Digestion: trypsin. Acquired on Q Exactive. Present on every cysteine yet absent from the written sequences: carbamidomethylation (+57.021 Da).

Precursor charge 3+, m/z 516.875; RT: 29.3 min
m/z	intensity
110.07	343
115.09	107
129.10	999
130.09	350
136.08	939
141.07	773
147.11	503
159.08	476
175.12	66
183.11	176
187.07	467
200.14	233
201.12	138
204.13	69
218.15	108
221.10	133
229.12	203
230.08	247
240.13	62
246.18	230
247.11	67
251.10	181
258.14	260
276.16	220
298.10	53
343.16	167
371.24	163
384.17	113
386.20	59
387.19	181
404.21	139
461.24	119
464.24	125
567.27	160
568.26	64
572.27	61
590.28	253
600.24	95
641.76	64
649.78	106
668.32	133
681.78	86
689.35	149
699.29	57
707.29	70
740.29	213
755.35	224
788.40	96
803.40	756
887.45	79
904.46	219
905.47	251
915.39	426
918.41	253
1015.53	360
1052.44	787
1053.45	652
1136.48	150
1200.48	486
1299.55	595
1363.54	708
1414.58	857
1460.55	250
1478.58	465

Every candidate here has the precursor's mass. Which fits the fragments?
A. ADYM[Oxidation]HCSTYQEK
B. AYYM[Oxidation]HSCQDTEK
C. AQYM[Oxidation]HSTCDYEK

Best fit: A

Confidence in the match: 0.99
Fragment annotation:
110.07	imm. H
129.10	y1-H2O+
130.09	y1-NH3+
136.08	imm. Y
147.11	y1+
159.08	a2+
187.07	b2+
258.14	y2-H2O+
276.16	y2+
386.20	y3-H2O+
387.19	y3-NH3+
404.21	y3+
567.27	y4+
600.24	y9++
649.78	y10-CH4SO++
668.32	y5+
681.78	y10++
755.35	y6+
915.39	y7+
1052.44	y8+
1460.55	y11-NH3+
Likely interfering peptide: LDNVENEAK, 2+, precursor 516.26. Ions: y2+ 218.15, b2+ 229.12, b3+ 343.16, y4+ 461.24, y5+ 590.28, y6+ 689.35, y8+ 918.41